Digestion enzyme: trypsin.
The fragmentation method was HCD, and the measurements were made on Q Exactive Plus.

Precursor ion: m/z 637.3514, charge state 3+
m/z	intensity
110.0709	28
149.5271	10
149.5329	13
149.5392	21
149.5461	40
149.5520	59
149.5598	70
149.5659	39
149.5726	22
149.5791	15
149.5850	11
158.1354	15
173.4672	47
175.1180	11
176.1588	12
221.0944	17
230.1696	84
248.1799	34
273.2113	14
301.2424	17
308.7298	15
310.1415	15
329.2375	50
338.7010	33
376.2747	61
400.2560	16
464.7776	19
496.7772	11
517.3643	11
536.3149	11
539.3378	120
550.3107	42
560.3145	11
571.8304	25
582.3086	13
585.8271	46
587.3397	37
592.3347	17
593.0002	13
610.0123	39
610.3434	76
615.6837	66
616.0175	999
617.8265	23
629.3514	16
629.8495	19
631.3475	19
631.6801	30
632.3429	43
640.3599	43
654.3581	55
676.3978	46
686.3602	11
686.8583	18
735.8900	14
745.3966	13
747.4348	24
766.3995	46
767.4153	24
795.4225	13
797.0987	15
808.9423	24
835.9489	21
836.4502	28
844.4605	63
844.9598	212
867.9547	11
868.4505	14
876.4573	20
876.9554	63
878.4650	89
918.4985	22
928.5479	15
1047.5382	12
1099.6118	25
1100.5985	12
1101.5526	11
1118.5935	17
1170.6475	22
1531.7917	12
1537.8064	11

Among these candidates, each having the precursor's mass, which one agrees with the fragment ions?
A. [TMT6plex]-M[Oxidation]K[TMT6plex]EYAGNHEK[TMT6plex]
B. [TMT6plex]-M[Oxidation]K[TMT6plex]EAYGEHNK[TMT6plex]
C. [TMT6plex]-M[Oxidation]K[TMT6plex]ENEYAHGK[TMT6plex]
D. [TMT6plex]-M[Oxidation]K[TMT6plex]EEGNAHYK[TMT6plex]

Final answer: D, [TMT6plex]-M[Oxidation]K[TMT6plex]EEGNAHYK[TMT6plex]. For the b and y ions, the match counts are 3 for A, 3 for B, 3 for C and 11 for D.

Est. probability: 99%
Peak identities: 110.07 is Imm-H; 230.17 is whole tag; 338.70 is y3 2+; 376.27 is y1; 496.78 is b4 2+; 539.34 is y2; 582.31 is b6 2+; 616.02 is p-CH4SO 3+; 617.83 is b7 2+; 631.35 is p-H2O 3+; 631.68 is p-NH3 3+; 676.40 is y3; 686.36 is b8 2+; 686.86 is b8 2+ isotope; 747.43 is y4; 918.50 is y6; 928.55 is b4-CH4SO; 1047.54 is y7; 1099.61 is b6-CH4SO; 1170.65 is b7-CH4SO